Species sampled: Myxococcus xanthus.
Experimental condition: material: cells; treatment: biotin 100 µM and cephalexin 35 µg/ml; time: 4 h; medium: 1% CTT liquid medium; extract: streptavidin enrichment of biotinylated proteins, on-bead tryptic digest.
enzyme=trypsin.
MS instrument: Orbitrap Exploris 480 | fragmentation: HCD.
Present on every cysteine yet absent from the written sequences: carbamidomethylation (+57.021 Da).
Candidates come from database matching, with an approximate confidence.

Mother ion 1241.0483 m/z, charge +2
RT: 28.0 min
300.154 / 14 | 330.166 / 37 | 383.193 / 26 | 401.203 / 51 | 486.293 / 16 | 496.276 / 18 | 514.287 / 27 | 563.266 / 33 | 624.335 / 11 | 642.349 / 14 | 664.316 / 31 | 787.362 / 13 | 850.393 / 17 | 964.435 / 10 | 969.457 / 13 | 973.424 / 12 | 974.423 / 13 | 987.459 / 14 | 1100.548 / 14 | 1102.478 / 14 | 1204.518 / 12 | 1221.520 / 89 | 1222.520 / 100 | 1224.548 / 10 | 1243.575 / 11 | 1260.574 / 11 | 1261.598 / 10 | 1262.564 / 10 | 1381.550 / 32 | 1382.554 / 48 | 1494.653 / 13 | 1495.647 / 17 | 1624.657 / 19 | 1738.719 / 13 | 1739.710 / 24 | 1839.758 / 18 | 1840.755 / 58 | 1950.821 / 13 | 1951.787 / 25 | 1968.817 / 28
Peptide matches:
1. TLDALQTDELCPCNWTKGEET [near certain, 99%]
Modifications: only the fixed ones | Elemental formula: C103H161N27O40S2 | Calculated mass: 2480.0836 Da | Precursor mass error: -0.6 ppm | Share of listed intensity explained: 71% | Bonds covered: 12 of 20 | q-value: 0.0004 | Neutral mass: 2480.082 Da | Termini: one end was not made by the enzyme | Stretches of unproven order: T1-D3, D8-E9, P12-C13, K17-T21
What each peak is:
y5 563.266
y6 664.316
y7 850.393
y8 964.435
y10 1221.520
y11 1381.550
y14 1738.719
y15 1839.758
b3 330.166
b4 401.203
b5 514.287
b6 642.349
b9 987.459
b10 1100.548
b11 1260.574
b4-H2O 383.193
b5-H2O 496.276
b6-H2O 624.335
b9-H2O 969.457
a5 486.293
internal LDA 300.154
y10 isotope 1222.520
y11 isotope 1382.554
y14 isotope 1739.710